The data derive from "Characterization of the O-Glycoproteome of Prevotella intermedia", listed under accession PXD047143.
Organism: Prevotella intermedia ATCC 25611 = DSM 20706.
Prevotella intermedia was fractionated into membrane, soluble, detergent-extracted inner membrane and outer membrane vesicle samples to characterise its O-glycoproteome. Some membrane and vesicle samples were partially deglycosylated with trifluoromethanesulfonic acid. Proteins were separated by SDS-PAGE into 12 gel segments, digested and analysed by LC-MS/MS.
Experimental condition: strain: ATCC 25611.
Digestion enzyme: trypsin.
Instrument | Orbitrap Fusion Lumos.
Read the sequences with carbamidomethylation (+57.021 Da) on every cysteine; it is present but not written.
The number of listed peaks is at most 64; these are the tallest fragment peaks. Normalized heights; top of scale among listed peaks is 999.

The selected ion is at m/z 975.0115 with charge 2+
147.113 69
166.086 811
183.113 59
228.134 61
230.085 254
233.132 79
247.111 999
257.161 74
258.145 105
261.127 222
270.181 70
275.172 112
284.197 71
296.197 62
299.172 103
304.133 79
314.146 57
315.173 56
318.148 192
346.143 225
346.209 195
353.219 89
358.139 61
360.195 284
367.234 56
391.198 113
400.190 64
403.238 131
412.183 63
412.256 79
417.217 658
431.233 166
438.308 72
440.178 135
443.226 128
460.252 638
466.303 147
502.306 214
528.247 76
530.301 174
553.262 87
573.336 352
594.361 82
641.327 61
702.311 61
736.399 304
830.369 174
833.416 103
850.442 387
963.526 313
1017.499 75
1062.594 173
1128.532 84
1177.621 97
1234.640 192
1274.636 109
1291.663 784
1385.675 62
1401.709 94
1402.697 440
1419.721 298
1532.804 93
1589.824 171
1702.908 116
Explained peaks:
y1 +K	147.11
y2 +Q	275.17
y3 +A	346.21
y4 +N	460.25
y5 +I	573.34
y6 +Y	736.40
y7 +N	850.44
y8 +L	963.53
y9 +V	1062.59
y10 +D	1177.62
y11 +G	1234.64
y12 +G	1291.66
y13 +Q	1419.72
y14 +I	1532.80
y15 +G	1589.82
y16 +L	1702.91
b2 +VM[Oxidation]	247.11
b3 +L	360.20
b4 +G	417.22
b5 +I	530.30
y2-H2O	257.16
y2-NH3	258.15
y4-NH3	443.23
y7-NH3	833.42
y12-NH3	1274.64
y13-H2O	1401.71
y13-NH3	1402.70
b2-CH4SO	183.11
b3-CH4SO	296.20
b4-CH4SO	353.22
b5-CH4SO	466.30
b6-CH4SO	594.36
b6-NH3	641.33
a5	502.31
int LN	228.13
int M[Oxidation]L-CO	233.13
int M[Oxidation]L	261.13
int LGI	284.20
int GIQ	299.17
int NAQ	314.15
int M[Oxidation]LG	318.15
int QGGD	358.14
int LNY	391.20
int LGIQ	412.26
int M[Oxidation]LGI	431.23
Call: VM[Oxidation]LGIQGGDVLNYINAQK, probability 0.99
PTMs: oxidation on M2
Calculated monoisotopic mass: 1948.0088 Da
Share of listed intensity explained: 78%
Bond coverage: 16 of 17
Order taken from the database: V1-M2